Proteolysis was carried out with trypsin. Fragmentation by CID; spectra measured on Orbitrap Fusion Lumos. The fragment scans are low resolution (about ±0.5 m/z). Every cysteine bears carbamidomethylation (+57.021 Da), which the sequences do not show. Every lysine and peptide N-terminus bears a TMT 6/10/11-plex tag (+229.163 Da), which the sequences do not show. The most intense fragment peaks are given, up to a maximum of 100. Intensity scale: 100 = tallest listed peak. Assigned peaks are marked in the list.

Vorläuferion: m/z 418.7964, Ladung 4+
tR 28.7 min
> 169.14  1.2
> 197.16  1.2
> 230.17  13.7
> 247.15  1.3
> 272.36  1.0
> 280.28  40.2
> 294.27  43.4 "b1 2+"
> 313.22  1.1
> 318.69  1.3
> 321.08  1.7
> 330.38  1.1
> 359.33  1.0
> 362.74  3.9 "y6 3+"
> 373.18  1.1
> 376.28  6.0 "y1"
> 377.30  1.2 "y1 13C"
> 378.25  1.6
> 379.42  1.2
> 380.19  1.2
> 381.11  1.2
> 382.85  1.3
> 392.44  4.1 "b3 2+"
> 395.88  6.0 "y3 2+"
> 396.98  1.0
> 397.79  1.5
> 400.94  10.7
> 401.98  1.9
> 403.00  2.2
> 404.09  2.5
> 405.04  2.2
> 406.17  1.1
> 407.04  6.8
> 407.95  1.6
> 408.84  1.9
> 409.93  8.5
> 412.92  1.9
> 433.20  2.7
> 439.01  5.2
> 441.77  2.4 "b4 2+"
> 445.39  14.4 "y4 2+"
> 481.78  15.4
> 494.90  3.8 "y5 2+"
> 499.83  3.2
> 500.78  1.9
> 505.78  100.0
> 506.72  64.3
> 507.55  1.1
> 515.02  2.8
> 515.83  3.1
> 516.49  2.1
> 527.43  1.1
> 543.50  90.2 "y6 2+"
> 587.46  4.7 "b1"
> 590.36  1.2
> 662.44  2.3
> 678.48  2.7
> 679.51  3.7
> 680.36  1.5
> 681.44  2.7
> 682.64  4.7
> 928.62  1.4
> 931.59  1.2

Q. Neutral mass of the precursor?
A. 1671.156 Da, where the mass equals 4 times (m/z − 1.00728).

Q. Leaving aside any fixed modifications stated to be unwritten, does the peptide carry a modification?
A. None to report.

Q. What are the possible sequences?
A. KPVVGKK
Confidence: high, 95%

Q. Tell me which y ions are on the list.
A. y1, y3, y4, y5 and y6.

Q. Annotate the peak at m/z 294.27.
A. At m/z 294.27 the ion is b1 2+, which denotes the first residue (K), charge 2+.

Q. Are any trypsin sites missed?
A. 1 found, after K6.

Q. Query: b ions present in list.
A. b1, b3 and b4.